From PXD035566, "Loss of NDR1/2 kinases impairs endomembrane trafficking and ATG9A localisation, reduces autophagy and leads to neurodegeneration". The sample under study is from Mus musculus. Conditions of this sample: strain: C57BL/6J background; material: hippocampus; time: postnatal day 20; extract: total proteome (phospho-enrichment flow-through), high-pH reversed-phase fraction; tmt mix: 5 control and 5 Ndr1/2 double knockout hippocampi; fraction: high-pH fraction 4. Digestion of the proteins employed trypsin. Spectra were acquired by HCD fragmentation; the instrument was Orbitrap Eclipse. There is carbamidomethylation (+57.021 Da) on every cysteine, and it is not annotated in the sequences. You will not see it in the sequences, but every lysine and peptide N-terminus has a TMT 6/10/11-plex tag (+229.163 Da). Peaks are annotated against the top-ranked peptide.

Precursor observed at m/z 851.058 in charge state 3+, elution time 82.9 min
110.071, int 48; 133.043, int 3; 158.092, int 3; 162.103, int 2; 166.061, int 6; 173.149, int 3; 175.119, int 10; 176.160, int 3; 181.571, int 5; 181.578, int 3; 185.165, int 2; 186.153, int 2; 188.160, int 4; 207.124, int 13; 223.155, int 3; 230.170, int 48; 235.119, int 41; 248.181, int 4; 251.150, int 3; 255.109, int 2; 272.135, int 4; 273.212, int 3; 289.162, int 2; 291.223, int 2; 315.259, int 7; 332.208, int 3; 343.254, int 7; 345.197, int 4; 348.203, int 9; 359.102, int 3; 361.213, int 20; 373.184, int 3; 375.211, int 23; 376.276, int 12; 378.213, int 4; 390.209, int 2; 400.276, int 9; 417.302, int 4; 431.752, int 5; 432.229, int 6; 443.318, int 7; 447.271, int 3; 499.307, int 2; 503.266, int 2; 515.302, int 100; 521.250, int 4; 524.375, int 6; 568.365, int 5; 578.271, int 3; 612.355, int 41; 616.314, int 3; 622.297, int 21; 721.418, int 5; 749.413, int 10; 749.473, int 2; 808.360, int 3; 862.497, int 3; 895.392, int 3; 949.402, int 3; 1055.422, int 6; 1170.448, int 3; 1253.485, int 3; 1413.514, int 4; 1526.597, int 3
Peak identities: {"y1 +R": 175.119, "y2 +N": 289.162, "y3 +T": 390.209, "y4 +M": 521.250, "y5 +T": 622.297, "y7 +AD": 808.360, "y8 +S": 895.392, "y9 +C": 1055.422, "y10 +D": 1170.448, "b1 +I": 343.254, "b2 +G": 400.276, "b3 +D": 515.302, "b4 +P": 612.355, "b5 +H": 749.413, "b5++": 375.211, "b6 +L": 862.497, "b6++": 431.752, "y1-NH3": 158.092, "y2-NH3": 272.135, "y3-NH3": 373.184, "y11-CH4SO": 1253.485, "y12-CH4SO": 1413.514, "y13-CH4SO": 1526.597, "a1": 315.259, "a5": 721.418, "int. PH-CO": 207.124, "int. HL-CO": 223.155, "int. PH": 235.119, "int. HL": 251.150, "int. PHL": 348.203, "int. PHLV": 447.271, "immonium H": 110.071, "immonium C(cam)": 133.043, "tag ion": 230.170}
ID: IGDPHLVICM[+15.9949]DCSADTMTNR (near certain, 99%)
Chemical formula: C100[13C]4H172N29[15N]O36S4
Theoretical neutral mass: 2550.1538 Da
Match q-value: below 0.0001
Protein: Adenylate kinase isoenzyme 5 (Ak5, Q920P5)
Position in protein: 477-496
Measured neutral mass: 2550.152 Da
Stretches of unproven order: V7-M10, A14-D15